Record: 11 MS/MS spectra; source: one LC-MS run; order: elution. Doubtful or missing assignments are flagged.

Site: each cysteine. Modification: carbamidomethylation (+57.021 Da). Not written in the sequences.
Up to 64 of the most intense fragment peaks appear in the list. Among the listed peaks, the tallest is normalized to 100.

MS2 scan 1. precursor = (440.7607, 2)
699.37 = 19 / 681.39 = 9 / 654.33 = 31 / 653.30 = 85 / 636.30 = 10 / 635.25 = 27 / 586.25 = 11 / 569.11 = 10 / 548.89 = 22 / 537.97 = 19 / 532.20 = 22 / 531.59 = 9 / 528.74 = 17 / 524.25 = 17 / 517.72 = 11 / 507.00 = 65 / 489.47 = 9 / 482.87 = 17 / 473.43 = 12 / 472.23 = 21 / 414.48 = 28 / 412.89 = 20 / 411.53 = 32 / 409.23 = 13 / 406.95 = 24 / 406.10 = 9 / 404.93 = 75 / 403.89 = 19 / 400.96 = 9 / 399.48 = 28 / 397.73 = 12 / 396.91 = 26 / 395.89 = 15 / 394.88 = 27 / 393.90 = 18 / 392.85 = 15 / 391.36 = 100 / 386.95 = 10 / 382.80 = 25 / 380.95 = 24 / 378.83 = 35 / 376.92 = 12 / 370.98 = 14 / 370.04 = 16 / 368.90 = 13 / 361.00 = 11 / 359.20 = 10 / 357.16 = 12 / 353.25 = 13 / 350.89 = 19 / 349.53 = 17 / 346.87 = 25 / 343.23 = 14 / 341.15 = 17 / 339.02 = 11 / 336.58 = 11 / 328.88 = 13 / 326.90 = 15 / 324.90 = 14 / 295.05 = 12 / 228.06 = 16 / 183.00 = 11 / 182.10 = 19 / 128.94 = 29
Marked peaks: 182.10 -> y1 +Y | 295.05 -> y2 +L | 524.25 -> y4 +TK | 653.30 -> y5 +E | 391.36 -> y6²⁺ +K | 228.06 -> b2 +VK | 357.16 -> b3 +E | 586.25 -> b5 +TK | 699.37 -> b6 +L | 681.39 -> b6-H2O | 654.33 -> y5 isotope
Possible sequences:
- VKETKLY	confident, 99%
Taxon: Schizosaccharomyces pombe
Peptide ends: one end was not made by the enzyme

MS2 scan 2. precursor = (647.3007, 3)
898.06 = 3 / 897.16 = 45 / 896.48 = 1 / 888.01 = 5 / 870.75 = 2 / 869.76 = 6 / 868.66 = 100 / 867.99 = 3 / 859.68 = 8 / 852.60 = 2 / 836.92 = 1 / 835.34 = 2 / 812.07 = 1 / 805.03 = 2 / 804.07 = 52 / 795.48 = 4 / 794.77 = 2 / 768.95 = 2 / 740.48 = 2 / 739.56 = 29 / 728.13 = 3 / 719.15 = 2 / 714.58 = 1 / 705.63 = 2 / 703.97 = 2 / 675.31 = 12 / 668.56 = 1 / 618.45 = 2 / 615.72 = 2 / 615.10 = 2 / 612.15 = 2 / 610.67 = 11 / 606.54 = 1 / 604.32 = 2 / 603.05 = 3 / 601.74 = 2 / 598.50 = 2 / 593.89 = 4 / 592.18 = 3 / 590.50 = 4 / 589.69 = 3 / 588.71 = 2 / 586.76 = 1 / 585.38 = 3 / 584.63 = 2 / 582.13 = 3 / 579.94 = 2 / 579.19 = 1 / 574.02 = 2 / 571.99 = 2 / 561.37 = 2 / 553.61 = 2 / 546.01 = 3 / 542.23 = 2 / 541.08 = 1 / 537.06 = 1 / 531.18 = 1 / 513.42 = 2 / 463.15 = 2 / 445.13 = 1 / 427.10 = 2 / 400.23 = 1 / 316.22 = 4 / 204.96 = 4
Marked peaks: 204.96 -> y2 +GE | 463.15 -> y4 +EE | 592.18 -> y5 +E | 513.42 -> b5 | 795.48 -> b9 | 546.01 -> b12²⁺ +SHA | 610.67 -> b13²⁺ +E | 675.31 -> b14²⁺ +E | 739.56 -> b15²⁺ +E | 804.07 -> b16²⁺ +E | 868.66 -> b17²⁺ +E | 897.16 -> b18²⁺ +G
Possible sequences:
- SIAKIPGGASHAEEEEEGE	confident, 99%
Taxon: Schizosaccharomyces pombe
Peptide ends: one end was not made by the enzyme

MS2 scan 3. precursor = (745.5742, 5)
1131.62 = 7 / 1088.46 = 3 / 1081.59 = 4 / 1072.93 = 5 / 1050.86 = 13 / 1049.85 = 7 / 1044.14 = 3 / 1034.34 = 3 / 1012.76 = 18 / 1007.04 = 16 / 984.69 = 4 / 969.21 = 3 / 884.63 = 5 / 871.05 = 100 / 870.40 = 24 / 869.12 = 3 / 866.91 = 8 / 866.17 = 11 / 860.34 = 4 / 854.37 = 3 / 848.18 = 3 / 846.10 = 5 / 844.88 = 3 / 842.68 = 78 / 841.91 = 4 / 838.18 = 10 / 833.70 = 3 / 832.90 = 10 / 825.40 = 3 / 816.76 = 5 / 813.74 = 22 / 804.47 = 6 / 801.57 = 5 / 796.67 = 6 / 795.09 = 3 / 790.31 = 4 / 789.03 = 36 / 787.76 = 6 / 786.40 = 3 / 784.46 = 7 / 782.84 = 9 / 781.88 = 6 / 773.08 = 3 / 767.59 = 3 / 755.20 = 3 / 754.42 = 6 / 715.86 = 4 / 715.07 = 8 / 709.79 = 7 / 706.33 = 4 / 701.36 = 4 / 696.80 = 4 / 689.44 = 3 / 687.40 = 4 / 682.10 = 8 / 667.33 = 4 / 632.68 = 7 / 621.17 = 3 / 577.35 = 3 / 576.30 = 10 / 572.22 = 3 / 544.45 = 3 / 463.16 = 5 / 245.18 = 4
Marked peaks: 463.16 -> y5 | 576.30 -> y6 +I | 689.44 -> y7 +I | 790.31 -> y8 +T | 832.90 -> y24³⁺ | 245.18 -> b2 +DE | 572.22 -> b5 +IDV | 577.35 -> y6 isotope
Possible sequences:
- DEIDVSIEKAQPHHLGSCGSVTVTKEDTIIMKGAG with an M+1 precursor	fairly confident, 90%
Taxon: Schizosaccharomyces pombe

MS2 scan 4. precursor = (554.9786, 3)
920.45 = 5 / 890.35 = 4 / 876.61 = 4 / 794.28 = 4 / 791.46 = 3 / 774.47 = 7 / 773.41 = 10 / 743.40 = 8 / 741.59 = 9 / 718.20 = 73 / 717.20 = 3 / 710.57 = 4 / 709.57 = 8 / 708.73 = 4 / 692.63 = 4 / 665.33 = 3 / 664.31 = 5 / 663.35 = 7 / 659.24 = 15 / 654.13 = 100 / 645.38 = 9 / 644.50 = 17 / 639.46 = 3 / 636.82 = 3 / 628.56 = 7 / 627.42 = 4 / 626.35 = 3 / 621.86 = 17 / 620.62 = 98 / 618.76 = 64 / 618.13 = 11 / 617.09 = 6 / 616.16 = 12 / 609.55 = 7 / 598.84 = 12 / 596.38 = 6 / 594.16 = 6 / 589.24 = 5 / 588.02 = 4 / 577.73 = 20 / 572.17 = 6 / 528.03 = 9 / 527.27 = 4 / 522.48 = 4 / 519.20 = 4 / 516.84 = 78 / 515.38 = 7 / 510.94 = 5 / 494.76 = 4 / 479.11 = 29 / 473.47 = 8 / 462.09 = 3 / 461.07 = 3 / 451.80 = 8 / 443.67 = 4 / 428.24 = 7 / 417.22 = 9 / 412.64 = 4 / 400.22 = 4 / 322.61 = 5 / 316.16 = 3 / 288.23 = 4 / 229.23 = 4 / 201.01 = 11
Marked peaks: 417.22 -> y4 | 644.50 -> y6 +VK | 773.41 -> y7 +E | 920.45 -> y8 +F | 618.76 -> y11²⁺ +PAF | 654.13 -> y12²⁺ +A | 718.20 -> y13²⁺ +K | 479.11 -> y13³⁺ | 516.84 -> y14³⁺ +I | 229.23 -> b2 +DI | 428.24 -> b4 +KA | 596.38 -> b6 +PA | 743.40 -> b7 +F | 890.35 -> b8 +F | 201.01 -> a2 | 645.38 -> y6 isotope
Possible sequences:
- DIKAPAFFEVKNVGK	confident, 99%
Peptide ends: one end was not made by the enzyme

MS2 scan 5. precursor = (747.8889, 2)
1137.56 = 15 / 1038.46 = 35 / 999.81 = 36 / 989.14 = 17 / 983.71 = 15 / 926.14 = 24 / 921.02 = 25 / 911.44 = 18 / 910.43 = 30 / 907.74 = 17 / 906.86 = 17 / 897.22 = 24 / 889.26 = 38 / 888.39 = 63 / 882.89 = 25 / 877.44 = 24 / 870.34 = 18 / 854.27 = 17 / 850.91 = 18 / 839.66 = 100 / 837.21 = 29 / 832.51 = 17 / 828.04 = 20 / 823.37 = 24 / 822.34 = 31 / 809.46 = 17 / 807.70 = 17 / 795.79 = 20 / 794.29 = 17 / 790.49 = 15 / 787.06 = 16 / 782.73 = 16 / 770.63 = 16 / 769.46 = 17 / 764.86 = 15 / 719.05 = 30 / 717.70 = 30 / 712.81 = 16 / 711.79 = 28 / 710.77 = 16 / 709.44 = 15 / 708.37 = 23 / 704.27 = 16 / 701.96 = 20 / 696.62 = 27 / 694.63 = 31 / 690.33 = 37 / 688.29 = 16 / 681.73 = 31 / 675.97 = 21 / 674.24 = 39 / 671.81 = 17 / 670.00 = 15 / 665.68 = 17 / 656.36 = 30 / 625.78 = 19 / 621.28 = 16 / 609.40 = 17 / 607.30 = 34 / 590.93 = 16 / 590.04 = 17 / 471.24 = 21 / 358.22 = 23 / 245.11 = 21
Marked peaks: 839.66 -> y7 | 910.43 -> y8 +A | 1038.46 -> y9 +K | 1137.56 -> y10 +V | 690.33 -> y12²⁺ +EI | 245.11 -> b2 +DE | 358.22 -> b3 +I | 656.36 -> b6 +VKA | 769.46 -> b7 +L | 911.44 -> y8 isotope
Possible sequences:
- DEIVKALKEN(deam)SFT	fairly confident, 95%
Taxon: Schizosaccharomyces pombe

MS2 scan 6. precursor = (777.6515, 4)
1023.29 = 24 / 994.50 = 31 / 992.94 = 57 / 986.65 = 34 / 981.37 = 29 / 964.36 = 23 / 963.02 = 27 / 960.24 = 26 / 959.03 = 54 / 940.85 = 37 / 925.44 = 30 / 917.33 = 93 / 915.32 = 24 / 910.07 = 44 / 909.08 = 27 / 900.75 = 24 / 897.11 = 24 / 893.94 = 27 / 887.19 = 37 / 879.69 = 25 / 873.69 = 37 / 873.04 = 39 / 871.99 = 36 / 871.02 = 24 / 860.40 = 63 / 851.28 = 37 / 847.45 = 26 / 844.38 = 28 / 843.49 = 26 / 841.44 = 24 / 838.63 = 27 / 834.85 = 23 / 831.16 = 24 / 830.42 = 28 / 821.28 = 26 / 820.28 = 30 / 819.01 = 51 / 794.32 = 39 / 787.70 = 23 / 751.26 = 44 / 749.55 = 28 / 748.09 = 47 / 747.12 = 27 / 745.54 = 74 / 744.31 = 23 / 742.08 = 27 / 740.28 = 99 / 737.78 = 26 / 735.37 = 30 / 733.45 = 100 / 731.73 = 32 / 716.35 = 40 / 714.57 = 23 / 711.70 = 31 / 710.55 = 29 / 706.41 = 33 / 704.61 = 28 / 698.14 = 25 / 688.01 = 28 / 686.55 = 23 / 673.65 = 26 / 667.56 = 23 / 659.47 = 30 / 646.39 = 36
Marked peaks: 860.40 -> y15²⁺ | 871.02 -> b16²⁺ | 917.33 -> y16²⁺ or y25³⁺
Possible sequences:
- DEIMKPLSSGESLPKKEEEVTKSPSFTL with an M+1 precursor	tentative, 60%
- VKRFKEDHFSFMFKKEENYAIITLS	doubtful, 30%
More than one sequence is compatible with the scan.

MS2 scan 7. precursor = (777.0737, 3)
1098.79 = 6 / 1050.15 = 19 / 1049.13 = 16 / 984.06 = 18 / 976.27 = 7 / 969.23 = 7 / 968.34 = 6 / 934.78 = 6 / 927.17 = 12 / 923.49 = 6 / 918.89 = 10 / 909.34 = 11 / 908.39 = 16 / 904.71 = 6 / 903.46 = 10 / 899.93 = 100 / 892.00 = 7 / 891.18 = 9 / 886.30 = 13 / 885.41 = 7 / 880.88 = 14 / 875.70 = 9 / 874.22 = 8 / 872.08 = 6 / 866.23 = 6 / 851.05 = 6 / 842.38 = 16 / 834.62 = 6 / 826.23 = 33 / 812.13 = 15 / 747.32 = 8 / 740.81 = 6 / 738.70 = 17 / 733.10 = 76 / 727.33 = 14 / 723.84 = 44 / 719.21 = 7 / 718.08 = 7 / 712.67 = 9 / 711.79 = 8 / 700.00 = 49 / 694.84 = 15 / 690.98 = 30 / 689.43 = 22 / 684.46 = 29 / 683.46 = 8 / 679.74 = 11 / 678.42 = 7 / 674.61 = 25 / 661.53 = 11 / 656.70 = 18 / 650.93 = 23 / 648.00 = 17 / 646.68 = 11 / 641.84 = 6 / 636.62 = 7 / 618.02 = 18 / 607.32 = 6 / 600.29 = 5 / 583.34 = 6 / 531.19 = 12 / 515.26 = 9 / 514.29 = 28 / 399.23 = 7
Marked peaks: 531.19 -> y5 | 678.42 -> y6 +F | 733.10 -> y13²⁺ | 908.39 -> y16²⁺ +PRP | 738.70 -> y19³⁺ +RIE | 514.29 -> b4 | 648.00 -> b11²⁺ | 711.79 -> b12²⁺ +K | 826.23 -> b14²⁺ +EV | 899.93 -> b15²⁺ +F | 1049.13 -> b18²⁺ +PAM | 700.00 -> b18³⁺ | 723.84 -> y13-H2O²⁺ | 515.26 -> b4 isotope
Possible sequences:
- DRIEPRPTSIEKEVFPAMVN with an M+1 precursor	fairly confident, 90%
Taxon: Schizosaccharomyces pombe

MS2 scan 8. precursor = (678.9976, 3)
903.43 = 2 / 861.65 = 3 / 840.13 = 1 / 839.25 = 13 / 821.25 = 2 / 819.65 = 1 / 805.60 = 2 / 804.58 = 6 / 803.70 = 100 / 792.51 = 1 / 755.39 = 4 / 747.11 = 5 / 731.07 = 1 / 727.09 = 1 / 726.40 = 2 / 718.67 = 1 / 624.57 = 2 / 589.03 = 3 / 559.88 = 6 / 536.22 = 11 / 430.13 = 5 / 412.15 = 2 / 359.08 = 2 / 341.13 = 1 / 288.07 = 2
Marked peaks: 589.03 -> y11²⁺ | 624.57 -> y12²⁺ +A | 803.70 -> y16²⁺ | 536.22 -> y16³⁺ | 839.25 -> y17²⁺ +A | 559.88 -> y17³⁺ | 288.07 -> b3 +DDG | 359.08 -> b4 +A
Possible sequences:
- DDGAAPGGFAPSFRGGFGRPV	fairly confident, 90%
Taxon: Schizosaccharomyces pombe
Peptide ends: one end was not made by the enzyme

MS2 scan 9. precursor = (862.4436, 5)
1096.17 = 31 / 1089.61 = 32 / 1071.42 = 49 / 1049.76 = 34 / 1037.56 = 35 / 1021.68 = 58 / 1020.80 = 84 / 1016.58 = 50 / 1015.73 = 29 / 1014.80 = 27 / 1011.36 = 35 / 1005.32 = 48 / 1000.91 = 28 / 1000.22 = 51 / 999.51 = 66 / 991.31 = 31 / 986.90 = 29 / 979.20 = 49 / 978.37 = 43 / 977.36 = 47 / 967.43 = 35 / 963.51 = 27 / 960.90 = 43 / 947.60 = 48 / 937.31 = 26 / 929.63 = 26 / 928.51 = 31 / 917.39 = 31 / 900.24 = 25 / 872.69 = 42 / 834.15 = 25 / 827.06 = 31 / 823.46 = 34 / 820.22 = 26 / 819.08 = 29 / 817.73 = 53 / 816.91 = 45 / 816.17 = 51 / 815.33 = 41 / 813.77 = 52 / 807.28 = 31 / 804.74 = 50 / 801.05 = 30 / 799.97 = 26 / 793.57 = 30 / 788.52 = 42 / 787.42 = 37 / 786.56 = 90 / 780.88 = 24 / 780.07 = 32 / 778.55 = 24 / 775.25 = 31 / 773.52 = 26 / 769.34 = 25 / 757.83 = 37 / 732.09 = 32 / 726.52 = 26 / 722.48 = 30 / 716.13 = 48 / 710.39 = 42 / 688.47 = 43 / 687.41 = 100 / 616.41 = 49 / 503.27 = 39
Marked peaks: 503.27 -> y4 | 616.41 -> y5 +I | 687.41 -> y6 +A | 786.56 -> y7 +V | 928.51 -> y9 +AA | 710.39 -> b7 | 823.46 -> b8 +L | 999.51 -> b18²⁺ or y26³⁺ | 688.47 -> y6 isotope | 787.42 -> y7 isotope
Possible sequences:
- DLSSGHLLHHTLGTHDFEYQM(ox)EIAKKLTCAAVAIKRAE with an M+1 precursor	fairly confident, 90%
Taxon: Schizosaccharomyces pombe

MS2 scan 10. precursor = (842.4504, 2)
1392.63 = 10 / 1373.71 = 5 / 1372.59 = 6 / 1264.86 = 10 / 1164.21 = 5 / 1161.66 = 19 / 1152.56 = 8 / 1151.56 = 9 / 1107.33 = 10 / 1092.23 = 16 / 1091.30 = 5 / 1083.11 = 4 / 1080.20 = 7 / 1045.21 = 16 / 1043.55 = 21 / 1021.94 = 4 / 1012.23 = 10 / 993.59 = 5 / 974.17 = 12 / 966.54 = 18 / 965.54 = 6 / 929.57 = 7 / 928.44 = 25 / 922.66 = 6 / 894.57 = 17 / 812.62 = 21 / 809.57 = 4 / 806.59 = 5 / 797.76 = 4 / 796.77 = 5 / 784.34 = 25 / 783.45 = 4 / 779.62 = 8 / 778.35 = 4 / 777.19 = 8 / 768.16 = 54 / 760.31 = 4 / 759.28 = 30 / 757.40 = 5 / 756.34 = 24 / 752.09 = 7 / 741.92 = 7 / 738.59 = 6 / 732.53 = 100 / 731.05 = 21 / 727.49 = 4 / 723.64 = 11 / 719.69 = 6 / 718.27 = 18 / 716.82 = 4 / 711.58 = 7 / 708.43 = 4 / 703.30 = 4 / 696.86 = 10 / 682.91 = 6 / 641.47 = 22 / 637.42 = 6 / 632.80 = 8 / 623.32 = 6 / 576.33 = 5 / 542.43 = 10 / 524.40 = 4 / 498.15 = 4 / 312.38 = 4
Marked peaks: 718.27 -> y7 | 928.44 -> y9 +PI | 1043.55 -> y10 +D | 1372.59 -> y13 +TEV | 312.38 -> b3 +VIV | 542.43 -> b5 +TE | 641.47 -> b6 +V | 756.34 -> b7 +D | 966.54 -> b9 +PI | 1151.56 -> b11 +NA | 1264.86 -> b12 +L | 1392.63 -> b13 +Q | 524.40 -> b5-H2O | 623.32 -> b6-H2O | 757.40 -> b7 isotope | 929.57 -> y9 isotope | 1373.71 -> y13 isotope
Possible sequences:
- VIVTEVDPINALQAAM	confident, 99%
Taxon: Schizosaccharomyces pombe
Peptide ends: one end was not made by the enzyme

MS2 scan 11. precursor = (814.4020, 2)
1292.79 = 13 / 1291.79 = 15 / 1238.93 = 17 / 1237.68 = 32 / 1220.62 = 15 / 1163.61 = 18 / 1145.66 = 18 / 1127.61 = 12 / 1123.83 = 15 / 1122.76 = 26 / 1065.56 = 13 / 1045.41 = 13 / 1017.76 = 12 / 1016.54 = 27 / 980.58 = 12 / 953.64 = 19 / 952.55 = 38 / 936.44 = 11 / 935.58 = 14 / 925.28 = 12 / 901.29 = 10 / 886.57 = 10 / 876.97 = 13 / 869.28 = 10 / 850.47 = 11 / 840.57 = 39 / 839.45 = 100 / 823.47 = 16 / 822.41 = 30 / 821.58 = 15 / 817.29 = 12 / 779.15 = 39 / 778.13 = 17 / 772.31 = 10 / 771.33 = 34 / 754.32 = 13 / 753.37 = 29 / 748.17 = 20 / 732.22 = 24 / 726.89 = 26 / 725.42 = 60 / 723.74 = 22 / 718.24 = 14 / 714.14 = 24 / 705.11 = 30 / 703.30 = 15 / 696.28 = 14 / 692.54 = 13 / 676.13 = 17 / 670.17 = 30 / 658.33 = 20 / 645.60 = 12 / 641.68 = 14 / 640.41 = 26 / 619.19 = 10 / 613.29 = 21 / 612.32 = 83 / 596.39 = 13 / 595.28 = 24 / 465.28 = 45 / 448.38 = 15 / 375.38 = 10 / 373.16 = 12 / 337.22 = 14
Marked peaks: 337.22 -> y3 +NGF | 465.28 -> y4 +K | 612.32 -> y5 +F | 725.42 -> y6 +L | 839.45 -> y7 +N | 952.55 -> y8 +I | 1065.56 -> y9 +L | 1122.76 -> y10 +G | 1237.68 -> y11 +N(deam) | 1016.54 -> b10 | 1163.61 -> b11 +F | 1291.79 -> b12 +K | 595.28 -> y5-NH3 | 822.41 -> y7-NH3 | 1220.62 -> y11-NH3 | 373.16 -> b4-H2O | 658.33 -> b7-H2O | 771.33 -> b8-H2O | 1145.66 -> b11-H2O | 613.29 -> y5 isotope | 823.47 -> y7-NH3 isotope | 840.57 -> y7 isotope | 953.64 -> y8 isotope | 1123.83 -> y10 isotope | 1292.79 -> b12 isotope
Possible sequences:
- DSSTN(deam)GLINLFKNGF	confident, 98%
Taxon: Schizosaccharomyces pombe

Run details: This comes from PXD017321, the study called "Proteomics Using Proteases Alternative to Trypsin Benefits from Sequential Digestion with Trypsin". This one is from Schizosaccharomyces pombe OY26. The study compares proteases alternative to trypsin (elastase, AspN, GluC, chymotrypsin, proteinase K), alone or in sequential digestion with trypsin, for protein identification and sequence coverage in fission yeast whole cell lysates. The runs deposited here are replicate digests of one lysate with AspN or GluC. The sample: strain: oy26; material: whole cell lysate; extract: in-gel digest with AspN. The proteins had been digested by Asp-N. Instrument used: LTQ Orbitrap Elite. Fragmentation used: CID. The fragment scans are low resolution (about ±0.5 m/z).